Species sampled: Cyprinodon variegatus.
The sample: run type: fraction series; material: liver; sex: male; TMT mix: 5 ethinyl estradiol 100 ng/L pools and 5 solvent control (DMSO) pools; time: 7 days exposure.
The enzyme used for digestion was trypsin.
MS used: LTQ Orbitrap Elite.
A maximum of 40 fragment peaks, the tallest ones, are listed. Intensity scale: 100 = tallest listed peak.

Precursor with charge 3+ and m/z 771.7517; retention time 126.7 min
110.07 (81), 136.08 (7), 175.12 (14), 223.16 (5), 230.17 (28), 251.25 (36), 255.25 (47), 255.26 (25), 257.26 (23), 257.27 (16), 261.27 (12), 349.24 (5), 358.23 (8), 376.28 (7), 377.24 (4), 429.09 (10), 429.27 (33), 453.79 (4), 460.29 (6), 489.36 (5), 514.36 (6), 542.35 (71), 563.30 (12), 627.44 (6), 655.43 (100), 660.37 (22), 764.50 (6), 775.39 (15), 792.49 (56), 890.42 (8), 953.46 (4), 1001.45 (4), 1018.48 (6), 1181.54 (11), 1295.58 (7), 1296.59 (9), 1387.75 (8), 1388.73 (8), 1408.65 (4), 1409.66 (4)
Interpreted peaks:
- y1, 175.12
- y4, 460.29
- y6, 660.37
- y7, 775.39
- y8, 890.42
- y9, 1018.48
- y10, 1181.54
- y11, 1295.58
- b1, 358.23
- b2, 429.27
- b3, 542.35
- b4, 655.43
- b5, 792.49
- y9-NH3, 1001.45
- a3, 514.36
- a4, 627.44
- a5, 764.50
- imm H, 110.07
- imm Y, 136.08
- tag ion, 230.17
- y11 M+1, 1296.59
Putative IDs: {"[+229.1629]-QAIIHLINYQDDAELATR": "99%"}
Modifications: a TMT 6/10/11-plex tag on the N-terminus
Calculated monoisotopic mass: 2312.2327 Da
Intensity explained: 68%
Bonds covered: 13 of 17
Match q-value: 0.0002
Protein: Junction plakoglobin a (A0A3Q2EG32)
Position in protein: 114-131
Neutral mass: 2312.233 Da
Residues the ladder does not order: A13-E14, L15-T17